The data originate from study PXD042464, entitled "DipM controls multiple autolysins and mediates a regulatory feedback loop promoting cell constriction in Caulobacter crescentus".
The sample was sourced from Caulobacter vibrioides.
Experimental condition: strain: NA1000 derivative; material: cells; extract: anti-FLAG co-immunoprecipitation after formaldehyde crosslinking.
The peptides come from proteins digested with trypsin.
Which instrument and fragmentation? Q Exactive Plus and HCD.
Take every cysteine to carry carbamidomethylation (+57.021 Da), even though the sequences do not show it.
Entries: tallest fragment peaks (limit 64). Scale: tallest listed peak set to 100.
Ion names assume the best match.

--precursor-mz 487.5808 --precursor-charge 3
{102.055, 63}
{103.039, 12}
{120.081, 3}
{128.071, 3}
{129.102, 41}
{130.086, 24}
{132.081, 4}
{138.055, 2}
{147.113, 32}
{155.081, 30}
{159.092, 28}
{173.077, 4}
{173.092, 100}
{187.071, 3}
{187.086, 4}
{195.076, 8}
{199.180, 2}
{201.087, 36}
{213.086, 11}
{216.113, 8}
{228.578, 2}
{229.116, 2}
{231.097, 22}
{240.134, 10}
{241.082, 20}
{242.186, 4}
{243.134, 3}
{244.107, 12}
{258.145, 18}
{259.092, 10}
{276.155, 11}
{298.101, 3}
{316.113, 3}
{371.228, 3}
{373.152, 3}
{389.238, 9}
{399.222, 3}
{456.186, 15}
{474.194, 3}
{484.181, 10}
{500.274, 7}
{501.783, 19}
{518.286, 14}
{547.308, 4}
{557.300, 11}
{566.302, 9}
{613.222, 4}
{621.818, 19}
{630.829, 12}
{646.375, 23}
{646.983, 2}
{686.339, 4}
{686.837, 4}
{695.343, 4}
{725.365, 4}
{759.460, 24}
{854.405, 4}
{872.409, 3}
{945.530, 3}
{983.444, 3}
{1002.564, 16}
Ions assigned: 147.113 (y1), 276.155 (y2), 389.238 (y3), 518.286 (y4), 646.375 (y5), 759.460 (y6), 945.530 (y7), 1002.564 (y8), 501.783 (y8++), 566.302 (y9++), 630.829 (y10++), 695.343 (y11++), 201.087 (b2), 129.102 (y1-H2O), 130.086 (y1-NH3), 258.145 (y2-H2O), 371.228 (y3-H2O), 500.274 (y4-H2O), 557.300 (y9-H2O++), 621.818 (y10-H2O++), 686.339 (y11-H2O++), 686.837 (y11-NH3++), 173.092 (a2), 187.071 (internal EG), 216.113 (internal GW-CO), 231.097 (internal EE-CO), 241.082 (internal EE-H2O), 242.186 (internal LK), 243.134 (internal EI), 244.107 (internal GW), 259.092 (internal EE), 298.101 (internal EEG-H2O), 316.113 (internal EEG), 373.152 (internal EGW), 102.055 (immonium E), 159.092 (immonium W)
Possible peptides:
1. AEEEGWLKEIEK, high
Precursor error: +0.7 ppm | Intensity explained: 80% | Backbone bonds with an ion: 11 of 11 | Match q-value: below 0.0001 | Source protein: Valine--tRNA ligase (valS, Q9A8N3) | Location: 346-357 | Protein's organism: Caulobacter vibrioides